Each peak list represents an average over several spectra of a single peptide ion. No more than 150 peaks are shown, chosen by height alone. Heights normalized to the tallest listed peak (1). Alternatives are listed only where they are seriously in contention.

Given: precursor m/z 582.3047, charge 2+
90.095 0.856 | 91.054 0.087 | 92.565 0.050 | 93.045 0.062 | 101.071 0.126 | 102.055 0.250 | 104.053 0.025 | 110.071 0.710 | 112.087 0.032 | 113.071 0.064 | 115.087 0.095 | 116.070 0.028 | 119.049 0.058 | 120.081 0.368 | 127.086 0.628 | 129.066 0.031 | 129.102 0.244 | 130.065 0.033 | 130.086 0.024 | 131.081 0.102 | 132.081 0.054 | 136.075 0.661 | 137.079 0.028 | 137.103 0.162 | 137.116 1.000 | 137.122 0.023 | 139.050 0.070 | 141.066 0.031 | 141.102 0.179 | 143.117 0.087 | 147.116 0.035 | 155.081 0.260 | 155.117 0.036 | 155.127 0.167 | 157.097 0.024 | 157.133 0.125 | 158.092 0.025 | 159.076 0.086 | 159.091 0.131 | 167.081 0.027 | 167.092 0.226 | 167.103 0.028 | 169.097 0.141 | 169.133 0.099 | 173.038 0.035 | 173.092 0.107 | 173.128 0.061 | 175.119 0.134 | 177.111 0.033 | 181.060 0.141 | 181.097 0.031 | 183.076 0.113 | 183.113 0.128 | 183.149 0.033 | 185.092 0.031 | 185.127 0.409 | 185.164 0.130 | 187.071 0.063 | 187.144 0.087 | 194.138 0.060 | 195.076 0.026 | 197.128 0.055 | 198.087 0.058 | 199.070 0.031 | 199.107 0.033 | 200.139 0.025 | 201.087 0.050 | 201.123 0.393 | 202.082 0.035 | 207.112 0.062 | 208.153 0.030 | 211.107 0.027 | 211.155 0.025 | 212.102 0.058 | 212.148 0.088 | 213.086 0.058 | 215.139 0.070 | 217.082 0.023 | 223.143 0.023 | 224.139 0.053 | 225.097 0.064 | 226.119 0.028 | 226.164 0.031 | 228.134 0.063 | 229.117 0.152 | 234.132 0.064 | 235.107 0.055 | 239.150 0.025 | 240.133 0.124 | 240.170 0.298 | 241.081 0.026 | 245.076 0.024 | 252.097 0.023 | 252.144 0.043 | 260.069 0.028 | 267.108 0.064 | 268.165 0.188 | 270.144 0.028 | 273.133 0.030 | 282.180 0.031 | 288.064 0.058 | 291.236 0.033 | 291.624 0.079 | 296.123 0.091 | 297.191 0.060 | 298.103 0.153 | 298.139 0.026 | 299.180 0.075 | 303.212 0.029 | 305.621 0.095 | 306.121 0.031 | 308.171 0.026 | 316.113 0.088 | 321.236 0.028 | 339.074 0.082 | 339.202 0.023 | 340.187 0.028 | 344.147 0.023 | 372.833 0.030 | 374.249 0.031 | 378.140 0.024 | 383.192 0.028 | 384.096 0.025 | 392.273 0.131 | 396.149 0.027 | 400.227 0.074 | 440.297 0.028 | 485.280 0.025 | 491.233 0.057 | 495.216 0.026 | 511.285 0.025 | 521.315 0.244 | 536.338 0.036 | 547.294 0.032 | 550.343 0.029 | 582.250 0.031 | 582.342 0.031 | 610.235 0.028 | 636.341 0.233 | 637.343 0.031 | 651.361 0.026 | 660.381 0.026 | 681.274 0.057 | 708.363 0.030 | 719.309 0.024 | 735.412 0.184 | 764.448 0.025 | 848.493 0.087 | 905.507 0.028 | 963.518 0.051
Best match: EADLVDEAK[Label:13C(6)15N(2)]R[Label:13C(6)15N(4)] - 99%
Mods: a heavy SILAC label on K9 and a heavy SILAC label on R10
Molecular formula: C35[13C]12H80N8[15N]6O19
Cleavages seen: 8 of 9
Source protein: Phosphoglycerate kinase (pgk, P0A799)
Protein positions: 235-244
Fragment matches: 102.055 a1, 173.092 a2, 183.076 b2-18, 185.127 y1, 201.087 b2, 298.103 b3-18, 316.113 b3, 321.236 y2, 392.273 y3, 521.315 y4, 636.341 y5, 637.343 y5 iso1, 735.412 y6, 848.493 y7, 963.518 y8

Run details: The sample analysed here came from Escherichia coli. Precursors were fragmented using HCD.